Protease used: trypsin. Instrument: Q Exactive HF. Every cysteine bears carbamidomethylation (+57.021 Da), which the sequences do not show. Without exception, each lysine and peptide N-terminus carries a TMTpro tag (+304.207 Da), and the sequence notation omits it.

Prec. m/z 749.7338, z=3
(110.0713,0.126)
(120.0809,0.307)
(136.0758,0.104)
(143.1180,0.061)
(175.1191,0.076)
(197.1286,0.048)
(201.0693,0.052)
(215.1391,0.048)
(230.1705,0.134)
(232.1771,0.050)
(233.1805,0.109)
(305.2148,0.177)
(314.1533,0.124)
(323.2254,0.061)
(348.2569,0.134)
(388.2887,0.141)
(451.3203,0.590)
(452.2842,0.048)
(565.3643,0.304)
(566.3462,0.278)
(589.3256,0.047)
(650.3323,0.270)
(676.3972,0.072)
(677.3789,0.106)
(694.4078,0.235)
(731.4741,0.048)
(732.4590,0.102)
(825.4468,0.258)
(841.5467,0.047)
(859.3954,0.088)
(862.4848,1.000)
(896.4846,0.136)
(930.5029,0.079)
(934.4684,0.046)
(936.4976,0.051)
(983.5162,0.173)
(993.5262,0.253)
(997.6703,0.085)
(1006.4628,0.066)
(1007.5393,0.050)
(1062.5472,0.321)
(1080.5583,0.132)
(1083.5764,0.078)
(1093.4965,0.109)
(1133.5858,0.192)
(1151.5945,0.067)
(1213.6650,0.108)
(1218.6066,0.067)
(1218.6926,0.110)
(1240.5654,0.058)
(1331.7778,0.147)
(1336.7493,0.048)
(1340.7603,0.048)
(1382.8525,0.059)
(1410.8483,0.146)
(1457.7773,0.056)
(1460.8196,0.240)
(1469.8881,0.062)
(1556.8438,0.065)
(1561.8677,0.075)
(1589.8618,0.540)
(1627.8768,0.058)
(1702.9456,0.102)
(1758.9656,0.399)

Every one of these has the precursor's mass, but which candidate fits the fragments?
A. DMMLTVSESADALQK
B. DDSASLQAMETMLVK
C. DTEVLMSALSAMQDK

Chosen: C (DTEVLMSALSAMQDK).

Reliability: near certain, 99%
Ions assigned:
y(1) 451.3203
y(2) 566.3462
y(3) 694.4078
y(4) 825.4468
y(5) 896.4846
y(6) 983.5162
b(3) 650.3323
b(5) 862.4848
b(6) 993.5262
b(7) 1080.5583
b(8) 1151.5945
y(3)-H2O 676.3972
y(3)-NH3 677.3789
b(7)-H2O 1062.5472
b(8)-H2O 1133.5858
intact tag 305.2148